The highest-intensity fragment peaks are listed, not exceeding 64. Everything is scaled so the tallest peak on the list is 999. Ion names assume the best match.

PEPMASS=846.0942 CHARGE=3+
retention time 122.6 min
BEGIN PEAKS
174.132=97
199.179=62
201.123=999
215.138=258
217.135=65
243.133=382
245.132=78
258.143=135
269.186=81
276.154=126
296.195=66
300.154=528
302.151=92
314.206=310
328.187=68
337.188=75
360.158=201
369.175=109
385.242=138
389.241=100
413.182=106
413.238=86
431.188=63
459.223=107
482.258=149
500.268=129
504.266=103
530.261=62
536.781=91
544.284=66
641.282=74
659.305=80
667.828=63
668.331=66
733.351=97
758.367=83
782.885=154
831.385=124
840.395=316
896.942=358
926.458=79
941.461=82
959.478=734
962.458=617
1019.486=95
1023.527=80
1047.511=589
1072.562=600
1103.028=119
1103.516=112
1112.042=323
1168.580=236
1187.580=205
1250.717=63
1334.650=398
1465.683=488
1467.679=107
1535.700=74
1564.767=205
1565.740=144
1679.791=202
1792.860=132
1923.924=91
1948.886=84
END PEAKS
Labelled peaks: 201.123 [b2]; 959.478 [y8]; 962.458 [y16++]; 1072.562 [y9]; 1047.511 [y18++]; 300.154 [int. IEG]; 1465.683 [y12]; 1334.650 [y11]; 243.133 [int. IE]; 896.942 [y15++]; 1112.042 [y19++]; 840.395 [y14++]; 314.206 [b3]; 215.138 [int. IE-CO]; 1168.580 [y20++]; 1564.767 [y13]; 1187.580 [y10]; 1679.791 [y14]; 360.158 [int. MLD]; 782.885 [y13++]; 482.258 [b5-H2O]; 258.143 [y2-H2O]; 1792.860 [y15]; 500.268 [b5]; 276.154 [y2]; 831.385 [y14-H2O++]; 1103.028 [y19-H2O++]; 1103.516 [y19-NH3++]; 459.223 [int. MLDV]; 504.266 [y4]; 389.241 [y3]; 733.351 [y12++]; 302.151 [int. GIM]; 1923.924 [y16]; 536.781 [y9++]; 413.238 [int. IIEG]; 758.367 [y6-NH3]; 941.461 [y8-H2O]; 245.132 [int. IM]; 328.187 [int. LDV]; 668.331 [y11++ isotope]; 296.195 [b3-H2O]; 217.135 [int. IM-CO]; 667.828 [y11++]
ID: SIIEGIMLDVMFDLPSRDDIEK
Probability: 0.99
PTMs: none; Monoisotopic mass: 2535.2601 Da; Error: +0.3 ppm; Bond coverage: 16 of 21; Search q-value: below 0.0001; Precursor neutral mass: 2535.261 Da; Order not shown by the fragments: S1-I2, P15-D18, E21-K22

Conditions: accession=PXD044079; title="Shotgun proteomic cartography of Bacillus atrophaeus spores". Source species: Bacillus atrophaeus ATCC 9372. Sample conditions: strain: ATCC 9372; material: spores; extract: SDS-PAGE single band, trypsin digest. The proteins had been digested by trypsin. Instrument for these spectra: Q Exactive HF.